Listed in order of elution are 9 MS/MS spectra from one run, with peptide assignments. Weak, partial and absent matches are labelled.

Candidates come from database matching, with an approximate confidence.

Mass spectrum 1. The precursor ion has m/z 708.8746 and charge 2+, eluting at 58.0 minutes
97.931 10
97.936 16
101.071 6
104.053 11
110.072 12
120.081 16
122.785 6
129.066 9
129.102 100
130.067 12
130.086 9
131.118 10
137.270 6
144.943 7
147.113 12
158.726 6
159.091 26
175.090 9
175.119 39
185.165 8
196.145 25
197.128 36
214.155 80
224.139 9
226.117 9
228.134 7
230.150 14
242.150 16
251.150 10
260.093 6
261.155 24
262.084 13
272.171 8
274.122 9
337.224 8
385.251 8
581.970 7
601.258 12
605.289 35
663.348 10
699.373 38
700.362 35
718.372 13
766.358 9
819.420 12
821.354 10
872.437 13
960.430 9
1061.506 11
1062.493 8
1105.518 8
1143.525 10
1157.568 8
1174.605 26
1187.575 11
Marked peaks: {"101.07": "a1", "129.10": "y1-H2O", "130.09": "y1-NH3", "147.11": "y1", "214.16": "a2", "224.14": "b2-H2O", "242.15": "b2", "261.16": "y2", "337.22": "b3-H2O", "605.29": "y6", "699.37": "parent-H2O++", "700.36": "y7-H2O", "718.37": "y7", "819.42": "y8", "1157.57": "y11-NH3", "1174.61": "y11"}
Suggested sequence: QILNQTLGTGENK isolated at M+1
Conf.: 85%
Source protein: Golgi apparatus membrane protein TVP23 homolog (NEMVEDRAFT_v1g169537, A7SE47) | Observed mass: 1415.735 Da (M+1 peak) | Order not shown by the fragments: Q1-I2, L3-Q5, G8-E11

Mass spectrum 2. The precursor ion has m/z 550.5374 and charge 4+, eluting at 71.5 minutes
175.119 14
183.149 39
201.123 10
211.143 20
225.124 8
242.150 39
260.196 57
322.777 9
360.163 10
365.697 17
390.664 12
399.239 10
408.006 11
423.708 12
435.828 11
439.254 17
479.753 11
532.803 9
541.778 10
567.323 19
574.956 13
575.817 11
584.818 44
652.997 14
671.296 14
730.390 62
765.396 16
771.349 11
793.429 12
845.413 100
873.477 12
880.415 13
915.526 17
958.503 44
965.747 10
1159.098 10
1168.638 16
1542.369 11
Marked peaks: {"175.12": "y1", "183.15": "internal-PL-CO", "211.14": "internal-PL", "225.12": "b2-NH3", "242.15": "b2", "365.70": "y5++", "439.25": "internal-PLID", "479.75": "y7++", "567.32": "y4", "574.96": "y14+++", "575.82": "y9-H2O++", "584.82": "y9++", "653.00": "y16+++", "730.39": "y5", "845.41": "y6", "958.50": "y7", "1168.64": "y9"}
Suggested sequence: LQAYHSQTTPLIDYYTKR isolated at M+1
Conf.: 99%
Source protein: Adenylate kinase (NEMVEDRAFT_v1g140375, A7T0G9) | Observed mass: 2198.120 Da (M+1 peak) | Order not shown by the fragments: L1-Q2, A3-Y4, H5-T9, P10-L11, Y15-K17

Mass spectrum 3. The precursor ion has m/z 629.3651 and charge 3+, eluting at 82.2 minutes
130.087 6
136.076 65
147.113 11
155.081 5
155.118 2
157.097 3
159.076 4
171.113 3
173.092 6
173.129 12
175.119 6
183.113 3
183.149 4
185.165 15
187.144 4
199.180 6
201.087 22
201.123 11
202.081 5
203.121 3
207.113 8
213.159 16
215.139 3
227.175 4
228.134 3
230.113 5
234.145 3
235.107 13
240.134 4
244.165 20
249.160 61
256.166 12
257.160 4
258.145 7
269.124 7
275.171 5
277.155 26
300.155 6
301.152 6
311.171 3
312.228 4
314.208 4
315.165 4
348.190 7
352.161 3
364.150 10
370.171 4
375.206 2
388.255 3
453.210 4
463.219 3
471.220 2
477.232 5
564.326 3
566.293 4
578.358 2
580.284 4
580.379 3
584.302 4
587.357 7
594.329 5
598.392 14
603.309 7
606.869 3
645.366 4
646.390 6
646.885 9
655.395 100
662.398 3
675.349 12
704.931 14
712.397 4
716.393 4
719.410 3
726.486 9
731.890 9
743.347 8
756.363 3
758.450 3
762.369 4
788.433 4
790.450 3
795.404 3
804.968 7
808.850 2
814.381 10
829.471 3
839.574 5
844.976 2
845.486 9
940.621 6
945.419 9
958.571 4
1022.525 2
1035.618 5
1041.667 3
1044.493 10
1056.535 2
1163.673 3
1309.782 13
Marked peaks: {"130.09": "y1-NH3", "136.08": "immonium Y", "147.11": "y1", "155.08": "internal-PG", "173.09": "internal-AE-CO", "187.14": "internal-TI-CO", "199.18": "internal-LL-CO", "201.09": "internal-AE", "207.11": "internal-YA-CO", "215.14": "internal-TI", "227.18": "internal-LL", "235.11": "internal-YA", "249.16": "a2", "257.16": "y2-H2O", "258.15": "y2-NH3", "269.12": "internal-PGN", "275.17": "y2", "277.16": "b2", "300.16": "internal-AEV", "348.19": "b3", "364.15": "internal-YAE", "370.17": "internal-PGNT", "388.26": "y3", "463.22": "internal-YAEV", "471.22": "internal-PGNTT", "477.23": "b4", "578.36": "y10++", "584.30": "internal-PGNTTI", "598.39": "y5", "606.87": "y11++", "646.39": "y12-H2O++", "646.89": "y12-NH3++", "655.40": "y12++", "704.93": "y13++", "726.49": "y6", "804.97": "y15++", "839.57": "y7", "940.62": "y8", "1041.67": "y9", "1309.78": "y12"}
Suggested sequence: LYAEVPGNTTIKPLLQK isolated at M+1
Conf.: 99%
Source protein: Transient receptor potential cation channel subfamily M member-like 2 (TRPM2, A7T1N0) | Observed mass: 1885.073 Da (M+1 peak) | Order not shown by the fragments: L1-Y2, P13-L14

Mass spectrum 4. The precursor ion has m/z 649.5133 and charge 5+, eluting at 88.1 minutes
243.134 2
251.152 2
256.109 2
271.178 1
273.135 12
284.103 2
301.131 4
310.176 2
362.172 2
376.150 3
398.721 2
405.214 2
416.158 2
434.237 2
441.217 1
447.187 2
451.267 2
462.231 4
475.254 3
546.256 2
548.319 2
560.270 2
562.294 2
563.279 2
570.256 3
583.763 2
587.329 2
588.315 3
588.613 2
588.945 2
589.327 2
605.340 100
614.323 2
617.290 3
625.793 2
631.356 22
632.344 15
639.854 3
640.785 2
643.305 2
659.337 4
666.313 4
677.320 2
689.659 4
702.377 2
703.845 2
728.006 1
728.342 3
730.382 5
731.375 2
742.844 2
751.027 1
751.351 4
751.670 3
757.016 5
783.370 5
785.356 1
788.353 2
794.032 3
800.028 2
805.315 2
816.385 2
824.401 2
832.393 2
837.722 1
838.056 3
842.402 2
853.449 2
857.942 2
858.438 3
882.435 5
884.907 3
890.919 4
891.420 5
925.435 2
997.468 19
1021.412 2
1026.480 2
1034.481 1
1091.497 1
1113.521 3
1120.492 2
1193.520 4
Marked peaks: {"273.14": "y5-H2O++", "405.21": "y3", "462.23": "y4", "546.26": "y5-NH3", "563.28": "y5", "625.79": "y11++", "659.34": "b6", "677.32": "y6", "689.66": "y19+++", "702.38": "a7", "728.01": "y20+++", "728.34": "y20+++ M+1", "730.38": "b7", "742.84": "y13++", "757.02": "y21+++", "800.03": "y22+++", "816.39": "y14++", "824.40": "y7", "837.72": "y23+++", "838.06": "y23+++ M+1", "884.91": "y15++", "925.44": "y8", "1026.48": "y9", "1091.50": "y20++", "1113.52": "y10"}
Suggested sequence: LGIPDYALESDGGAIHFPHHSTTFNTGTER isolated at M+3
Conf.: 99%
Source protein: SUN domain-containing protein (NEMVEDRAFT_v1g108621, A7S8D4) | Observed mass: 3242.530 Da (M+3 peak) | Order not shown by the fragments: L1-Y6, G12-I15, P18-H19, T28-R30

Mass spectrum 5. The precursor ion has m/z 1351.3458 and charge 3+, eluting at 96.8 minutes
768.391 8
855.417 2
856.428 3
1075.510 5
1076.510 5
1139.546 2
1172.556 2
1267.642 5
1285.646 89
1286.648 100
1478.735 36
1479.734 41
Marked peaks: {"768.39": "y6", "855.42": "y7", "856.43": "y7 M+1", "1075.51": "y9", "1076.51": "y9 M+1", "1172.56": "y10", "1267.64": "y11-H2O", "1285.65": "y11", "1286.65": "y11 M+1"}
Suggested sequence: DFPIN(+0.98)ITFNYQTRQLIIEASPM(+15.99)RLPGYSPETFFK isolated at M+1
Conf.: 20%
Not ruled out: DFPINITFN(+0.98)YQTRQLIIEASPM(+15.99)RLPGYSPETFFK isolated at M+1, probability 20%; DFPINITFNYQTRQ(+0.98)LIIEASPM(+15.99)RLPGYSPETFFK isolated at M+1, probability 5%; DFPINITFNYQ(+0.98)TRQLIIEASPM(+15.99)RLPGYSPETFFK isolated at M+1, probability 5%
Observed mass: 4051.016 Da (M+1 peak)

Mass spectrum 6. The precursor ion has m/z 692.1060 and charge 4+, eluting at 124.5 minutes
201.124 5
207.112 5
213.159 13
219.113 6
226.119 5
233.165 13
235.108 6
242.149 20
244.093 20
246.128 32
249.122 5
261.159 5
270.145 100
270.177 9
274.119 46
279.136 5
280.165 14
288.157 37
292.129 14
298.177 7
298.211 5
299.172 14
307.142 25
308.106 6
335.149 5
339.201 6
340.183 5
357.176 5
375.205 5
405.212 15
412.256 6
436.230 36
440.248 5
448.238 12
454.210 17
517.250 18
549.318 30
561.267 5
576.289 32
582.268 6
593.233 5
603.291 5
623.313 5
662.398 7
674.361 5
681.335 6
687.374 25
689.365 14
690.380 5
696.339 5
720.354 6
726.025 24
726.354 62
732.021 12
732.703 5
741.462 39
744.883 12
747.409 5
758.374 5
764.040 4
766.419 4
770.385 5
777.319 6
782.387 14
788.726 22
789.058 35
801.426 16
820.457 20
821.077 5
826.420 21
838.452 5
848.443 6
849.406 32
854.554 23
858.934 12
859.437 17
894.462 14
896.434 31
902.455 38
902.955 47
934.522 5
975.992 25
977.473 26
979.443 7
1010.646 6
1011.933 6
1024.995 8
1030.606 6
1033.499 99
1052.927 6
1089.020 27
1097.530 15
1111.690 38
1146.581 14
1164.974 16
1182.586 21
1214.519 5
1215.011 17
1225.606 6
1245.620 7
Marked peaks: {"201.12": "internal-TV", "207.11": "internal-FS-CO", "213.16": "internal-VL", "235.11": "internal-FS", "242.15": "internal-LQ", "244.09": "internal-QD", "270.15": "b3-H2O", "288.16": "b3", "299.17": "internal-GLQ", "307.14": "y2", "308.11": "internal-FC(+57.02)", "357.18": "internal-LQD", "375.21": "internal-VQF", "412.26": "internal-LGLQ", "440.25": "b5-H2O", "454.21": "y3", "517.25": "y8++", "582.27": "y4", "623.31": "y10++", "681.34": "y5", "687.37": "y11++", "732.02": "y18+++", "744.88": "y12++", "782.39": "y6", "788.73": "y20+++", "789.06": "y20+++ M+1", "801.43": "y13++", "826.42": "y21+++", "858.93": "y14++", "859.44": "y22+++", "896.43": "y7", "902.46": "y15++", "902.96": "y15++ M+1", "975.99": "y16++", "1025.00": "y17-NH3++", "1033.50": "y8", "1089.02": "y18-NH3++", "1097.53": "y18++", "1146.58": "y9", "1182.59": "y20++", "1245.62": "y10"}
Suggested sequence: TSVLGLQDFSDIDKVIHNTVQFC(+57.02)K isolated at M+1
Conf.: 99%
Source protein: ADP-ribosylglycohydrolase (NEMVEDRAFT_v1g243600, A7S8N1) | Observed mass: 2764.395 Da (M+1 peak) | Order not shown by the fragments: T1-S2, G5-L6, Q7-D8, C23-K24

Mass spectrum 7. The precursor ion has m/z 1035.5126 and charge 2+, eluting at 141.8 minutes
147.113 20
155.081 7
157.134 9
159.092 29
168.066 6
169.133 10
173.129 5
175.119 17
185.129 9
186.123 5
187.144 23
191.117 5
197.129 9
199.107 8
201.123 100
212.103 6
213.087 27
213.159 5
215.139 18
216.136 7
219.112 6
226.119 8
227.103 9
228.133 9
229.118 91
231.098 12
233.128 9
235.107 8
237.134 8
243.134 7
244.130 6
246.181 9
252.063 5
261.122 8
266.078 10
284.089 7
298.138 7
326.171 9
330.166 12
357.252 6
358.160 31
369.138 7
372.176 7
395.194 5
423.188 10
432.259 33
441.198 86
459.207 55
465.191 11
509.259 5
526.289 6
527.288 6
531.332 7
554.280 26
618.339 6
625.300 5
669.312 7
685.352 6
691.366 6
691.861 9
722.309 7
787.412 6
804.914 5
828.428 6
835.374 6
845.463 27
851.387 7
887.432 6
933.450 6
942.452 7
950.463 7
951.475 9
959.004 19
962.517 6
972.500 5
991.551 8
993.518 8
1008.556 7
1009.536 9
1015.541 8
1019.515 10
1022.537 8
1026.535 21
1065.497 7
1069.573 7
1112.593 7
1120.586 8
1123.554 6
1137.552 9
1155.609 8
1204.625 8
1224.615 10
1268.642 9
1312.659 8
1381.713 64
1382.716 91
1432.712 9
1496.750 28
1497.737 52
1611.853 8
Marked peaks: {"147.11": "y1", "159.09": "immonium W", "187.14": "internal-TI-CO", "197.13": "internal-TI-H2O", "199.11": "internal-PE-CO", "201.12": "a2", "213.09": "internal-DP", "213.16": "internal-LV", "215.14": "internal-TI", "227.10": "internal-PE", "229.12": "b2", "231.10": "internal-ET", "243.13": "internal-LE", "246.18": "y2", "326.17": "internal-IDP", "330.17": "a3", "358.16": "b3", "432.26": "y3", "441.20": "b4-H2O", "459.21": "b4", "531.33": "y4", "554.28": "b5-H2O", "669.31": "b6-H2O", "691.37": "y11++", "691.86": "y11++ M+1", "1008.56": "y8", "1155.61": "y9", "1381.71": "y11", "1382.72": "y11 M+1", "1496.75": "y12"}
Suggested sequence: DLETIDPEFYNSLVWVK isolated at M+2
Conf.: 75%
Not ruled out: DLETIDPEFYN(+0.98)SLVWVK isolated at M+1, probability 15%
Observed mass: 2069.011 Da (M+2 peak)

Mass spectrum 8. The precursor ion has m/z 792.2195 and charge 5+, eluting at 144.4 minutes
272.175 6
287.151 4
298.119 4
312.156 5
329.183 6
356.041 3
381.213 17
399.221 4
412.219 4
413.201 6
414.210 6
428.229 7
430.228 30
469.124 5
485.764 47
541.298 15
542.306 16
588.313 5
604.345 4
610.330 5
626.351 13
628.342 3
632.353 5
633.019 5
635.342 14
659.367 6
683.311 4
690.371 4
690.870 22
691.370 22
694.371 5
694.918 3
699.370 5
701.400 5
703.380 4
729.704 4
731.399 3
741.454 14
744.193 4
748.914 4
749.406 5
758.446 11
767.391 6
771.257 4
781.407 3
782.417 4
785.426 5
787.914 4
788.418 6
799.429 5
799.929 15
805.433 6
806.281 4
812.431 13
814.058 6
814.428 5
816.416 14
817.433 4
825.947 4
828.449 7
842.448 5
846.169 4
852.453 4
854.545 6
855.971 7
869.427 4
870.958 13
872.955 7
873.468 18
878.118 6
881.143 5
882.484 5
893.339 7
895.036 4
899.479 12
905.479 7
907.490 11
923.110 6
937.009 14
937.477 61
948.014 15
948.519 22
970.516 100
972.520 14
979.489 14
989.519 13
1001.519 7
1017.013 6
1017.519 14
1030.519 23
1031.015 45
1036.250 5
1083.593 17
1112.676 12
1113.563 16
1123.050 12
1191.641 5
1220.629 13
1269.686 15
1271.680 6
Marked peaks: {"312.16": "internal-PDV", "329.18": "internal-TVQ", "399.22": "internal-PSLT", "412.22": "y4-H2O", "413.20": "y4-NH3", "414.21": "internal-VQW", "428.23": "y8-H2O++", "430.23": "y4", "485.76": "y9++", "541.30": "y5-NH3", "542.31": "y10++", "588.31": "b5", "626.35": "internal-PSLTVQ", "632.35": "y17+++", "635.34": "y11++", "659.37": "y6", "690.37": "y12-H2O++", "690.87": "y12-NH3++", "691.37": "y12-NH3++ M+1", "694.37": "y18+++", "699.37": "y12++", "701.40": "b6", "748.91": "y13++", "758.45": "y7", "799.43": "y14++", "799.93": "y14++ M+1", "816.42": "b14++", "855.97": "y15++", "872.96": "b15++", "873.47": "y8", "878.12": "y23+++", "899.48": "y16++", "937.48": "b16++", "948.01": "y17++", "948.52": "y17++ M+1", "970.52": "y9", "979.49": "b8", "1030.52": "b17++", "1031.02": "b17++ M+1", "1083.59": "y10", "1113.56": "b19-H2O++", "1191.64": "b10", "1220.63": "b21-H2O++", "1269.69": "y11"}
Suggested sequence: KNTPFLYDLVMTHALEWPSLTVQWLPDVTKPEGK isolated at M+3
Conf.: 99%
Source protein: Histone-binding protein RBBP4-like N-terminal domain-containing protein (NEMVEDRAFT_v1g165676, A7S2K4) | Observed mass: 3956.061 Da (M+3 peak) | Order not shown by the fragments: K1-F5, Y7-D8, L9-V10, T12-A14, T29-K30, P31-K34

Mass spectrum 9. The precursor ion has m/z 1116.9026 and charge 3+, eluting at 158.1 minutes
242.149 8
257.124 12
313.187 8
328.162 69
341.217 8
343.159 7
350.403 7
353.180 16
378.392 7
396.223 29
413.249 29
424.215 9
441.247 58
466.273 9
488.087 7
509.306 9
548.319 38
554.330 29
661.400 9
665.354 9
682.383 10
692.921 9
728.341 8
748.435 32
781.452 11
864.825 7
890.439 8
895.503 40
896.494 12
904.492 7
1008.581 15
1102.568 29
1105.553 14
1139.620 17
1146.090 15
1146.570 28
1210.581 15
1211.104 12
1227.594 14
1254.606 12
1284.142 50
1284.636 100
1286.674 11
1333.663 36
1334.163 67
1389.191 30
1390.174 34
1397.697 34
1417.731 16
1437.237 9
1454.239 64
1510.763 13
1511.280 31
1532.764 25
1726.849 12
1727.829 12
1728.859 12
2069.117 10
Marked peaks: {"242.15": "internal-QI", "257.12": "internal-GAQ", "313.19": "internal-AQI", "328.16": "b4", "341.22": "internal-LQV", "413.25": "a5", "424.22": "b5-NH3", "441.25": "b5", "548.32": "y4", "554.33": "b6", "661.40": "y5", "665.35": "b7-NH3", "682.38": "b7", "748.44": "y6", "781.45": "b8", "895.50": "y7", "1008.58": "y8", "1102.57": "y19++", "1139.62": "y9", "1146.09": "y20++", "1210.58": "y21++", "1284.14": "y22++", "1284.64": "y22++ M+1", "1286.67": "y10", "1333.66": "y23++", "1334.16": "y23++ M+1", "1389.19": "y24-NH3++", "1397.70": "y24++", "1417.73": "y11", "1454.24": "y25++", "1510.76": "y26++", "1532.76": "y12", "1726.85": "y14"}
Suggested sequence: AGAQILQVFESHGGLLGHDMFMLFSLPYLR isolated at M+1
Conf.: 99%
Observed mass: 3347.686 Da (M+1 peak) | Order not shown by the fragments: A1-Q4, H12-L16, G17-H18, P27-R30

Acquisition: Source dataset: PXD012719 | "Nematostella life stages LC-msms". Sample: Nematostella vectensis. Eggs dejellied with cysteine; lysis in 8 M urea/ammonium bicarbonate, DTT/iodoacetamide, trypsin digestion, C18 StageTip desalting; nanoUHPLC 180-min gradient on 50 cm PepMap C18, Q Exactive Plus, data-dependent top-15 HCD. Digestion: trypsin. Fragmented using HCD.